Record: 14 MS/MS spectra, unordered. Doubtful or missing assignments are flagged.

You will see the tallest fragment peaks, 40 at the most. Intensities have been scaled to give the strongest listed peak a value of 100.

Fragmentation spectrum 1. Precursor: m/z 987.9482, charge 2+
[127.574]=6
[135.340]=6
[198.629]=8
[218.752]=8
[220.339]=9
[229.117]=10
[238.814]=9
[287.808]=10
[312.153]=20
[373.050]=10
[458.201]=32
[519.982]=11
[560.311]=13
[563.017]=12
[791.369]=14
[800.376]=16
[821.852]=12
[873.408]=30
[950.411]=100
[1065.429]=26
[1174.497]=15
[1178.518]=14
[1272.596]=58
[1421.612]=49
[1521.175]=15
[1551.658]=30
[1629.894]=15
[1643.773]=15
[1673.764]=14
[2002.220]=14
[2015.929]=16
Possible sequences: {"DPVIENEIDPFEEGTDR": "90%"}
Explained peaks:
- y8, 950.411
- y12, 1421.612
- y9, 1065.429
- b3, 312.153
- y10, 1178.518

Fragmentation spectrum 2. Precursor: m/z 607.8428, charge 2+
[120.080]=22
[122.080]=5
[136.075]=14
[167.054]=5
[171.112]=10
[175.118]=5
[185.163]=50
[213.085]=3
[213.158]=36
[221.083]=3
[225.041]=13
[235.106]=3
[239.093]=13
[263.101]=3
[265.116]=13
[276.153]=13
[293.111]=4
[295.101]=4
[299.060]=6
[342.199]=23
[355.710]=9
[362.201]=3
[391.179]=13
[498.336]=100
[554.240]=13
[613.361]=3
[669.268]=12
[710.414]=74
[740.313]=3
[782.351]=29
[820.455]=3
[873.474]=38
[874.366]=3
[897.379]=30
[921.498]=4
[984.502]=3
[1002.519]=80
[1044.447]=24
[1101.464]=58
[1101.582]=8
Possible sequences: {"IVEYPDPILR": "99%"}
Explained peaks:
- y4, 498.336
- y8, 1002.519
- y6, 710.414
- a2, 185.163
- y7, 873.474
- b2, 213.158
- b3, 342.199
- Imm-Y, 136.075
- int(EY-CO), 265.116
- y6++, 355.710
- y9, 1101.582
- y1, 175.118
- int(EY), 293.111
- y5, 613.361
- y8-H2O, 984.502
- int(PD), 213.085

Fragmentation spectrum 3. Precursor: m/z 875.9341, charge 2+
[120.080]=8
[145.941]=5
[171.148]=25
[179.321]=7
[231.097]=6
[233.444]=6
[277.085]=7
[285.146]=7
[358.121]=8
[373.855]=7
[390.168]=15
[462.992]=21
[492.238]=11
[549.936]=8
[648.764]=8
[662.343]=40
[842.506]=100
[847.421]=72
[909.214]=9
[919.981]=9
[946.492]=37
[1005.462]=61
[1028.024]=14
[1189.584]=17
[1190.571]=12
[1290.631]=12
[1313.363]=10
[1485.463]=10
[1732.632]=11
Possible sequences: {"VVFDTGGEVGQGIETSR": "90%"}
Explained peaks:
- y8, 847.421
- y6, 662.343
- y9, 946.492
- a2, 171.148
- y12, 1189.584
- y13, 1290.631
- y4, 492.238
- Imm-F, 120.080

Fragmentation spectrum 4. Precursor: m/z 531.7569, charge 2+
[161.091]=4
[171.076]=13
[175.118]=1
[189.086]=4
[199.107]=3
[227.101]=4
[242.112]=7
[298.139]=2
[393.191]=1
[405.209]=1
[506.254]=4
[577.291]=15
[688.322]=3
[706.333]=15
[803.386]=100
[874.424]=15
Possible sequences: {"TSAPEATTER": "99%"}
Explained peaks:
- y7, 803.386
- y8, 874.424
- y6, 706.333
- y5, 577.291
- b2-H2O, 171.076
- b3-H2O, 242.112
- y4, 506.254
- b2, 189.086
- a2, 161.091
- int(PE), 227.101
- y6-H2O, 688.322
- int(PE-CO), 199.107
- int(APE), 298.139
- y7-H2O++, 393.191
- y1, 175.118
- y3, 405.209

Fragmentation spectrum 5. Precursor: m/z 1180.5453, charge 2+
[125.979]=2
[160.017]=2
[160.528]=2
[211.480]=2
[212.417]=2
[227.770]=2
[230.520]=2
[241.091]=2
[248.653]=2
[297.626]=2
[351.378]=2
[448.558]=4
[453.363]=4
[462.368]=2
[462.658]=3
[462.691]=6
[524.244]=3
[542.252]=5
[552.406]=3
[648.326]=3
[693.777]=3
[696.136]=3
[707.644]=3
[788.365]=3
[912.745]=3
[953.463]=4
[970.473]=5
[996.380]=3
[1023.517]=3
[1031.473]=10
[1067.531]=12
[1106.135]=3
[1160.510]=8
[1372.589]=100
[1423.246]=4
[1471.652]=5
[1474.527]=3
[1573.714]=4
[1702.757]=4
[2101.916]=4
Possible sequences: {"TTNGSVVETVPDEPNGDVSAESR": "90%"}
Explained peaks:
- y13, 1372.589
- b11-H2O, 1067.531
- y10, 1031.473
- y11, 1160.510
- b10-H2O, 970.473
- y14, 1471.652
- b6-H2O, 542.252
- b8, 788.365
- y6, 648.326

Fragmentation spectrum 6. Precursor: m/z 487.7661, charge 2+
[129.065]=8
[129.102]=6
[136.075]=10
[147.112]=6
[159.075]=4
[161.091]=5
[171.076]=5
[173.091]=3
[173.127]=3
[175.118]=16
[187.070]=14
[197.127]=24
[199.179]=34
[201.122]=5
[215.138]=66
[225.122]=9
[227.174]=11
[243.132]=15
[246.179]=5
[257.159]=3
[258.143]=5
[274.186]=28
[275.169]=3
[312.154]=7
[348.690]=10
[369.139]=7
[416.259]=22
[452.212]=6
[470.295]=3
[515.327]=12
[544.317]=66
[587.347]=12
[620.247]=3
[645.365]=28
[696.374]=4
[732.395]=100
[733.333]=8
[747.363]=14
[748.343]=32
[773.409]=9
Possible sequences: {"EISTGAGAIR": "99%"}
Explained peaks:
- y8, 732.395
- a2, 215.138
- y6, 544.317
- y7, 645.365
- y4, 416.259
- y1, 175.118
- b2, 243.132
- b2-H2O, 225.122
- int(GA), 129.065
- b3-H2O, 312.154
- int(IS), 201.122
- int(TG), 159.075
- int(IS-CO), 173.127

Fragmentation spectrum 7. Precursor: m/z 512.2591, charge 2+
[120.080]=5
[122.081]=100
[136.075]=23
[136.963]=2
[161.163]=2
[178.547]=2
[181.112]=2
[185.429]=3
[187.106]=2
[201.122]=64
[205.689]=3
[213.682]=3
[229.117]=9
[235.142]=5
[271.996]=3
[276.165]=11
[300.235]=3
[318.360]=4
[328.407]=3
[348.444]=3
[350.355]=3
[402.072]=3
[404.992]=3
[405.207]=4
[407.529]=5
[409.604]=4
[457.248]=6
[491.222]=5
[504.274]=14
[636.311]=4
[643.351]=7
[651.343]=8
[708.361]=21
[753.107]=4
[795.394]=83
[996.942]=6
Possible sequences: {"DLSGFVETR": "99%"}
Explained peaks:
- y7, 795.394
- a2, 201.122
- y6, 708.361
- y4, 504.274
- y2, 276.165
- b2, 229.117
- y5, 651.343
- Imm-F, 120.080
- y3, 405.207

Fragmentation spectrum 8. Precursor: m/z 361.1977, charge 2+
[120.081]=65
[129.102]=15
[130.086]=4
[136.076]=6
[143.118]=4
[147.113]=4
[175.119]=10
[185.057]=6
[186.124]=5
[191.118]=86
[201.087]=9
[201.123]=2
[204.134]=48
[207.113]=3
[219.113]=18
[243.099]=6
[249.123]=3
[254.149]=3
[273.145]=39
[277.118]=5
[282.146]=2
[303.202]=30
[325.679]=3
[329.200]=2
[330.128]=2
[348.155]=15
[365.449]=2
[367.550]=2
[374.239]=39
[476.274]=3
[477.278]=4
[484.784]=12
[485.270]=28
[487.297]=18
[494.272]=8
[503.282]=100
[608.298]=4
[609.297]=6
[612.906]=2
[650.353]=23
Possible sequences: {"AFEAVGK": "99%"}
Explained peaks:
- y5, 503.282
- a2, 191.118
- Imm-F, 120.081
- y2, 204.134
- y4, 374.239
- y3, 303.202
- y5-H2O, 485.270
- y6, 650.353
- b2, 219.113
- y1-H2O, 129.102
- b3, 348.155
- int(EA), 201.087
- y2-H2O, 186.124
- int(FE), 277.118
- y1, 147.113
- y1-NH3, 130.086
- y6++, 325.679
- int(FE-CO), 249.123

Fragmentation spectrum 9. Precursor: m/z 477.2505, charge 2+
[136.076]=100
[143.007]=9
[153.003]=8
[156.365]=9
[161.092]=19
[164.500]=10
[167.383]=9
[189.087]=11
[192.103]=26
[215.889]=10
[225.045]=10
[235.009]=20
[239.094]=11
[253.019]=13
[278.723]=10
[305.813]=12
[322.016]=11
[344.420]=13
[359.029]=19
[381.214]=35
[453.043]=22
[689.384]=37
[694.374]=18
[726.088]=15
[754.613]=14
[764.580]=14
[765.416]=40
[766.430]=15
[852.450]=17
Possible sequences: {"TSADVVAYK": "99%"}
Explained peaks:
- Imm-Y, 136.076
- y7, 765.416
- y3, 381.214
- a2, 161.092
- y6, 694.374
- y8, 852.450
- b2, 189.087

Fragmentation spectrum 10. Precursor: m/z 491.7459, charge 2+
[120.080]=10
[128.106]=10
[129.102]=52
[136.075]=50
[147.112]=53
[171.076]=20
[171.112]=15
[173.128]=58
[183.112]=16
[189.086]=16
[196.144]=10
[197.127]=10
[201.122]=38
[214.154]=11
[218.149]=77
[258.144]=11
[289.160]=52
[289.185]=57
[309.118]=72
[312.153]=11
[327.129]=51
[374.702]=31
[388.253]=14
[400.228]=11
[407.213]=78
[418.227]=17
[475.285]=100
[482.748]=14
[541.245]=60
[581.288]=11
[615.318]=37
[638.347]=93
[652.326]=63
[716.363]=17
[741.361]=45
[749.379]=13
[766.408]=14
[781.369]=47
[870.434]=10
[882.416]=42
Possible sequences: {"ESQYSVAAK": "99%"}
Explained peaks:
- y5, 475.285
- y6, 638.347
- y2, 218.149
- y3, 289.185
- y1, 147.112
- y1-H2O, 129.102
- b3-H2O, 327.129
- Imm-Y, 136.075
- y2-NH3, 201.122
- y7-H2O++, 374.702
- a2, 189.086
- int(VA), 171.112
- y7, 766.408
- y4, 388.253
- y7-NH3, 749.379
- int(SVA), 258.144

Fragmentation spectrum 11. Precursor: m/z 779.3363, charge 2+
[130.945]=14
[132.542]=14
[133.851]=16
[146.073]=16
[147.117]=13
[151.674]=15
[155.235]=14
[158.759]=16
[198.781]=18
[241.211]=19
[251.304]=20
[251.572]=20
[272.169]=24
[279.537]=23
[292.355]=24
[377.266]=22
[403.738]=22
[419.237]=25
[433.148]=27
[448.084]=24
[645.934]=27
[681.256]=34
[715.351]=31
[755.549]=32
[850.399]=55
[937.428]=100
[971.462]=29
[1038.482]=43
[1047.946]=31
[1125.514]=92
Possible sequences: {"SSEESTSSESGAFPR": "90%"}
Explained peaks:
- y9, 937.428
- y11, 1125.514
- y8, 850.399
- y10, 1038.482
- b4, 433.148
- y3, 419.237
- y2, 272.169

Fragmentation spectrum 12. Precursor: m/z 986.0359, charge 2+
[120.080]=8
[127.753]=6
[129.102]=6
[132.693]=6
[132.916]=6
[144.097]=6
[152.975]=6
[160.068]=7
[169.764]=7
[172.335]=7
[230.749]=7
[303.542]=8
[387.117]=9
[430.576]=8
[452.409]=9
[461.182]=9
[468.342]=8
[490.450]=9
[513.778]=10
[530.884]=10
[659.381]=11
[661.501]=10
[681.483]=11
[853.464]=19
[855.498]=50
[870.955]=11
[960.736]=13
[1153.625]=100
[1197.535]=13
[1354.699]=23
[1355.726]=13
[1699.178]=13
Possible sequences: {"VSGILFSNPSNPVGNILSR": "60%"}
Explained peaks:
- y11, 1153.625
- y8, 855.498
- y13, 1354.699
- y6, 659.381
- Imm-F, 120.080

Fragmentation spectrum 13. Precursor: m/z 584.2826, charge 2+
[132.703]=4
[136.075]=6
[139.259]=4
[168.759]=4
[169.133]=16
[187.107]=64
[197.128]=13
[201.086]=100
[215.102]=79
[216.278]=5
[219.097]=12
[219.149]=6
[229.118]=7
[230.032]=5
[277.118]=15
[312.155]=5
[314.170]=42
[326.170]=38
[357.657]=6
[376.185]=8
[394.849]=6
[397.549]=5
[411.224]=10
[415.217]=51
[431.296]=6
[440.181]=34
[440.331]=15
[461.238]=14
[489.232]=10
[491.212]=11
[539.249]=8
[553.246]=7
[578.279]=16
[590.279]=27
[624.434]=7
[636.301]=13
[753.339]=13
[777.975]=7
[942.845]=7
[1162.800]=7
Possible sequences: {"DVVFEYPVEA": "99%"}
Explained peaks:
- y2-H2O, 201.086
- b2, 215.102
- a2, 187.107
- y4, 415.217
- b3, 314.170
- int(PVE), 326.170
- int(FEY), 440.181
- b5, 590.279
- int(PV-CO), 169.133
- y5, 578.279
- int(FE), 277.118
- b4, 461.238
- int(PV), 197.128
- b6, 753.339
- y2, 219.097
- int(EYPV), 489.232
- int(VFE), 376.185
- int(VFEY), 539.249
- int(VE), 229.118
- Imm-Y, 136.075

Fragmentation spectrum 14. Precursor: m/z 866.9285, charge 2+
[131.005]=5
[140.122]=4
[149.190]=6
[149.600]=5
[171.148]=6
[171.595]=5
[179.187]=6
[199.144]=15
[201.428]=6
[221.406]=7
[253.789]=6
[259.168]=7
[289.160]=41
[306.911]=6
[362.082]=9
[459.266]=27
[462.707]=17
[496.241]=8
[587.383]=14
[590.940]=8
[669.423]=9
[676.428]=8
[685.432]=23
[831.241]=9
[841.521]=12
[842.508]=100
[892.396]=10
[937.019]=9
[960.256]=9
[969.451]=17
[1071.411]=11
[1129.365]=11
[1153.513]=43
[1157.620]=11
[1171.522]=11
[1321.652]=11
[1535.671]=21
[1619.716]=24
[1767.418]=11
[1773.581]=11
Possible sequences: {"ENSSGTSNDGVLLAVGGR": "90%"}
Explained peaks:
- y3, 289.160
- y5, 459.266
- y7, 685.432
- y9, 841.521
- y12, 1157.620

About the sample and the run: This sample is of Arabidopsis thaliana origin. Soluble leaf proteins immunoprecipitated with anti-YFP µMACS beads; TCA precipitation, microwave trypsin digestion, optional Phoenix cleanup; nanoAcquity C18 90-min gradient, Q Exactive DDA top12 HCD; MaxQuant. Enzyme: trypsin. Tandem mass spectra were obtained on Q Exactive. Fragment m/z values are singly charged equivalents where a charge could be assigned, and as recorded otherwise.